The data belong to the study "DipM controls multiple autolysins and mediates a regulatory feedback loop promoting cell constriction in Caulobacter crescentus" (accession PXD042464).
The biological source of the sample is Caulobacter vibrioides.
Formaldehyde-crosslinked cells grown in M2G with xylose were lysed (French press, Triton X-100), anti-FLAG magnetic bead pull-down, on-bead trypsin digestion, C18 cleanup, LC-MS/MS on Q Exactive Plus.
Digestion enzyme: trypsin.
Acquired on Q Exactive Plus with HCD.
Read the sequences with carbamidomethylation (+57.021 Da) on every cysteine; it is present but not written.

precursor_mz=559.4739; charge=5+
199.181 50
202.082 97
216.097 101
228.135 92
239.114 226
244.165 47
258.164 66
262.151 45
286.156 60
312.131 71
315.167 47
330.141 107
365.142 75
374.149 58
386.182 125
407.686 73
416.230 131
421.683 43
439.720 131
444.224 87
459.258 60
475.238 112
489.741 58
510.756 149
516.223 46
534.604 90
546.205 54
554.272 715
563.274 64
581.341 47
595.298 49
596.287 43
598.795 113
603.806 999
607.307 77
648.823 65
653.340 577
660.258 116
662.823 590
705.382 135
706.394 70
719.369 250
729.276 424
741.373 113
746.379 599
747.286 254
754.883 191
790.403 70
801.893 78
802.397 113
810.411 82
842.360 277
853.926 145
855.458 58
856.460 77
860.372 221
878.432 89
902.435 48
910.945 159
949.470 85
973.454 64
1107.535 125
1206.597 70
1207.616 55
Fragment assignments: 603.806: y10++, 554.272: y9++, 1107.535: y9, 216.097: b2, 1206.597: y10, 595.298: y10-NH3++
Peptide call: TNLGQAVSNCGNGTRGVWFPRGAAM(ox)R - about even, 60% or anything else - about even, 40%